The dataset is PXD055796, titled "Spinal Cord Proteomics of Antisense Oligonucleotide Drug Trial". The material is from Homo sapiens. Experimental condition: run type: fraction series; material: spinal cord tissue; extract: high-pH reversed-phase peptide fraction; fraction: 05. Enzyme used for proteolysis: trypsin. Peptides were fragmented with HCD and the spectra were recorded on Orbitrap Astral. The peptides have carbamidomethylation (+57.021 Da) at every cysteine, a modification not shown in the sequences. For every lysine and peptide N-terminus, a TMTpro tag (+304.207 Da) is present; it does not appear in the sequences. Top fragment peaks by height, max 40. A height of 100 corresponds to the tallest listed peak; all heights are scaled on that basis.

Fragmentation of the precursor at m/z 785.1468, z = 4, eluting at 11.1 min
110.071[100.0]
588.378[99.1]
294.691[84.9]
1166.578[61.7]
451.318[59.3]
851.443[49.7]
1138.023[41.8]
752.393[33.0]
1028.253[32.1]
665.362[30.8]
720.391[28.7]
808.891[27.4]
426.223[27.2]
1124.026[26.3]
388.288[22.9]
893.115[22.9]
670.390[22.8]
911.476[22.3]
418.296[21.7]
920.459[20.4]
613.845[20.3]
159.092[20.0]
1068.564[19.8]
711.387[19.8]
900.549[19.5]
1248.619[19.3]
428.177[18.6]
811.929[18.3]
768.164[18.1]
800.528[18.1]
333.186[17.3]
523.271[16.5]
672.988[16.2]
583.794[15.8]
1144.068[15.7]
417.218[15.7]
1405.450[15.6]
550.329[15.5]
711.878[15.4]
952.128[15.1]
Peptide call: ICSWSLDMLSHPQDSM(ox)ELVHK, very likely, 85%; alternatively none of these, long shot, 15%
Modifications: oxidation on M16 | Formula: C124[13C]14H219N31[15N]4O41S3 | Monoisotopic mass: 3136.5641 Da | Precursor error: -1.9 ppm | Share of listed intensity explained: 59% | Bond coverage: 8 of 20 | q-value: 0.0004 | Species: Homo sapiens | Neutral mass: 3136.558 Da | Order not fixed by the main ion series: C2-S3, S5-D7, M8-H11, P12-E17, L18-V19
Ions assigned: 110.071 immonium H | 159.092 immonium W | 294.691 y2^2+ | 418.296 b1 | 428.177 int. PQDS | 451.318 y1 | 550.329 a2 | 588.378 y2 | 665.362 b3 | 720.391 y10-64^2+ | 752.393 y10^2+ | 800.528 y4 | 808.891 b11-18^2+ | 851.443 b4 | 920.459 b5-18 | 1144.068 y17^2+ | 1166.578 b7